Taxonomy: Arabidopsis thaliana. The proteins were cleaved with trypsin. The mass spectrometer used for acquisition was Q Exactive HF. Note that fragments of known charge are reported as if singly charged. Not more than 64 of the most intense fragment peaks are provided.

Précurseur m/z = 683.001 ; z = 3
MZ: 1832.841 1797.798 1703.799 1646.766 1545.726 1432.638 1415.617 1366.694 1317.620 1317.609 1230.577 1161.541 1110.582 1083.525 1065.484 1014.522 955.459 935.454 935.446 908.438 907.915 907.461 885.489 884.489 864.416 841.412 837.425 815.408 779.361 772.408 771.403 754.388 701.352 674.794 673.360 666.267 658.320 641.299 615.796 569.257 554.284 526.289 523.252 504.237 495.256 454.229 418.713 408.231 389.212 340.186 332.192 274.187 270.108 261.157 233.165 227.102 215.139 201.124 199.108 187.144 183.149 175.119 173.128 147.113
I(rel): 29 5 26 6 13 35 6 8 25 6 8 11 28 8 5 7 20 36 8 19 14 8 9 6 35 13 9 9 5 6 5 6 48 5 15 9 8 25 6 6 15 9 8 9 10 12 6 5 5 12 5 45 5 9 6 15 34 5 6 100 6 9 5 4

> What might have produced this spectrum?
TLEGTLDSFQNSIHDDVR
Confidence: firm

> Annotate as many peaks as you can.
m/z 175.119: y1
m/z 274.187: y2
m/z 389.212: y3
m/z 504.237: y4
m/z 641.299: y5
m/z 754.388: y6
m/z 841.412: y7
m/z 955.459: y8
m/z 1083.525: y9
m/z 1230.577: y10
m/z 615.796: y10^2
m/z 1317.620: y11
m/z 1432.638: y12
m/z 1545.726: y13
m/z 1646.766: y14
m/z 1703.799: y15
m/z 1832.841: y16
m/z 215.139: b2
m/z 1415.617: y12-NH3
m/z 907.915: y16-H2O^2
m/z 187.144: a2
m/z 173.128: internal-SI-CO
m/z 201.124: internal-SI

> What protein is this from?
Protein NEDD1 (NEDD1, B3H5K9), residues 716 to 733 (shared; other genes: 3).

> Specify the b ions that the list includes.
b2.

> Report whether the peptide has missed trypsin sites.
None were missed.

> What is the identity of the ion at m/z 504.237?
The identity of the m/z 504.237 peak is y4: the last 4 residues (DDVR), charge 1+.